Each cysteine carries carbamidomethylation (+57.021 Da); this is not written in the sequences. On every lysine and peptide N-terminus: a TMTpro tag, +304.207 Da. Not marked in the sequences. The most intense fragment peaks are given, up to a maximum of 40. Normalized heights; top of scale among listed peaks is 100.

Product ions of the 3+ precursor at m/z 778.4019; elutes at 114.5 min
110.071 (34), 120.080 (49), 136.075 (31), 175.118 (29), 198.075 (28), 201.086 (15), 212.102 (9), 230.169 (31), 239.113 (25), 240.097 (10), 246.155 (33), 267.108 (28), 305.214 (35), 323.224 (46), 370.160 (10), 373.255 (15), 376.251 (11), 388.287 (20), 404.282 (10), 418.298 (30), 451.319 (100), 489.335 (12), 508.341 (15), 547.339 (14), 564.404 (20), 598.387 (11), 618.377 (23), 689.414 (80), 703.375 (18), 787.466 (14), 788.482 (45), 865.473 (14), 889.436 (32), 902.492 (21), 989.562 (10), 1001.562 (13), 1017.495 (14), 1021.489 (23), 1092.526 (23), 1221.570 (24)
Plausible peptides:
  LEAAVAEAEQQGEAALSDAR | 0.99
Modifications: only the fixed ones
Explained intensity: 34%
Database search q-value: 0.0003
Order taken from the database: A6-Q10, G12-E13, A14-D18
What each peak is:
| m/z | ion |
|---|---|
| 175.118 | y1 |
| 246.155 | y2 |
| 305.214 | whole tag |
| 418.298 | b1 |
| 547.339 | b2 |
| 618.377 | b3 |
| 689.414 | b4 |
| 703.375 | y7 |
| 788.482 | b5 |
| 889.436 | y9 |
| 1017.495 | y10 |

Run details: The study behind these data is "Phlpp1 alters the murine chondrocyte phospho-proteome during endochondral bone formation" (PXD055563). Sample organism: Mus musculus. The sample: material: chondrocytes; extract: total protein (unenriched); fraction: 01. Digestion: trypsin. Spectra from Orbitrap Fusion Lumos.